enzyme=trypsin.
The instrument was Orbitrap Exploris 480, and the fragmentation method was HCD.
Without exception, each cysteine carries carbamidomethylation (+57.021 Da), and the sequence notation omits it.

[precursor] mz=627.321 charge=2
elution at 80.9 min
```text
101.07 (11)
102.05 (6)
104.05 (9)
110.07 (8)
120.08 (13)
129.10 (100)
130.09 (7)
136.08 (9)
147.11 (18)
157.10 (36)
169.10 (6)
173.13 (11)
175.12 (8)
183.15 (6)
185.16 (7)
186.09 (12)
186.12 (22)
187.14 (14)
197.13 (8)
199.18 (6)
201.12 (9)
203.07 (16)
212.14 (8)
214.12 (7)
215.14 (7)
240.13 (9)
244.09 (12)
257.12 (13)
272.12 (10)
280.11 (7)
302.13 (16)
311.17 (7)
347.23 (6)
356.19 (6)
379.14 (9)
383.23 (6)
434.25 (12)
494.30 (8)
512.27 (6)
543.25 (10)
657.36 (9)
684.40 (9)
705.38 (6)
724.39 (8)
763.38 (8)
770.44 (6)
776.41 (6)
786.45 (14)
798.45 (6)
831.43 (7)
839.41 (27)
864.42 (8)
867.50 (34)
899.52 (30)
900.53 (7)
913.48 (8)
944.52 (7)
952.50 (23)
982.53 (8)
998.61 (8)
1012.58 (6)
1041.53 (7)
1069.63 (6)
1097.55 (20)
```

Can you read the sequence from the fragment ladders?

Neutral mass 1252.627 Da (precursor m/z 627.321, 2+).

y series, C-terminal residue first, counted from water plus a proton (19.018):
y1 147.11: +128.09 = K
y3 347.23: +200.12 = a mass that would fit L/I + S, or T + V
y4 494.30: +147.07 = F
y5 657.36: +163.06 = Y
y6 770.44: +113.08 = L/I
y7 867.50: +97.06 = P
y8 982.53: +115.03 = D
y9 1097.55: +115.02 = D
From the last y ion up to MH+: 156.08 = a mass that would fit R, or G + V

b ions in order from the N-terminus, measured from a proton (1.007):
b 157.10: +156.09 = a mass that would fit R, or G + V
b 272.12: +115.02 = D

Combined: (156.09 Da)DDPLYF(200.12 Da)K. These steps give only the mass of each gap. Any L could be I.

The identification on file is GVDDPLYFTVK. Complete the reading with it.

Gap 156.09 -> GV (156.090)
Gap 200.12 -> TV (200.116)
Whole peptide: calculated 1252.634 Da, measured 1252.627.

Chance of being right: 90%
Explained peaks: 147.11 = y1; 347.23 = y3; 494.30 = y4; 657.36 = y5; 770.44 = y6; 867.50 = y7; 434.25 = y7++; 982.53 = y8; 1097.55 = y9; 157.10 = b2; 272.12 = b3; 130.09 = y1-NH3; 129.10 = a2; 120.08 = imm(F); 136.08 = imm(Y)